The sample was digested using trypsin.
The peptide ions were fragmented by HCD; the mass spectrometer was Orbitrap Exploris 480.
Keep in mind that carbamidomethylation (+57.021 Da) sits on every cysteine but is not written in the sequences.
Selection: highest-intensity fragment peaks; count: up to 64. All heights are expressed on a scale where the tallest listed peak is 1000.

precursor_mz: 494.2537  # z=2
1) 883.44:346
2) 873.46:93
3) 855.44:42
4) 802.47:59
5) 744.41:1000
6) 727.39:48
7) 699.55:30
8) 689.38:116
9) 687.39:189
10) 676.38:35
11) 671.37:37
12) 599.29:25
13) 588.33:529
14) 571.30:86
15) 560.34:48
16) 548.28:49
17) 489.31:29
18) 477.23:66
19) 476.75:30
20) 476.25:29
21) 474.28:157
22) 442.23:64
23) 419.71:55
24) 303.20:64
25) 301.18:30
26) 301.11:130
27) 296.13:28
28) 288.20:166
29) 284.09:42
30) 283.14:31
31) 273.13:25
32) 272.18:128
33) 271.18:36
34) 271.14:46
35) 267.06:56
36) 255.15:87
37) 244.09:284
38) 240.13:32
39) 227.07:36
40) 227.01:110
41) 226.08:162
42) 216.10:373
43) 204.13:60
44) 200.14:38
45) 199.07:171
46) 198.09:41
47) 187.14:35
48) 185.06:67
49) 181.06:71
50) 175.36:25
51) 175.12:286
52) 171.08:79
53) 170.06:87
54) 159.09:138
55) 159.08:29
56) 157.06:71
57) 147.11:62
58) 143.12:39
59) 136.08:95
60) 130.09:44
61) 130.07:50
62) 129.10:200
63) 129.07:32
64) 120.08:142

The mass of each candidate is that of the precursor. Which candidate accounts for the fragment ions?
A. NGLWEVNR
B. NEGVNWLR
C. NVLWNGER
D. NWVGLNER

Answer: B

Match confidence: 99%
Assigned peaks:
  159.09 Imm-W
  175.12 y1
  216.10 a2
  226.08 b2-H2O
  227.07 b2-NH3
  244.09 b2
  271.14 internal GVN
  271.18 y2-NH3
  284.09 b3-NH3
  288.20 y2
  301.11 b3
  474.28 y3
  571.30 y4-NH3
  588.33 y4
  687.39 y5
  727.39 y6-NH3
  744.41 y6
  855.44 y7-H2O
  873.46 y7